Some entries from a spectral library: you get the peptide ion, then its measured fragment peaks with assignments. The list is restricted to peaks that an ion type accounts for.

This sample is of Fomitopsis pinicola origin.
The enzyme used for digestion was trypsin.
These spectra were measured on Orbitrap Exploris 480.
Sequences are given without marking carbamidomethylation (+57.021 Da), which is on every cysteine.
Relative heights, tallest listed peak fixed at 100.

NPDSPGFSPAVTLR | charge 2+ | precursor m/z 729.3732
175.120  13 <y1>
195.075  11 <b2-NH3>
212.104  27 <b2>
300.119  16 <int PDS>
309.119  12 <b3-H2O>
310.101  11 <b3-NH3>
397.136  14 <b4-NH3>
656.407  30 <y6>
743.441  24 <y7>
890.508  16 <y8>
947.526  25 <y9>
1044.584  100 <y10>
1131.615  34 <y11>
Confidence: confident, 99%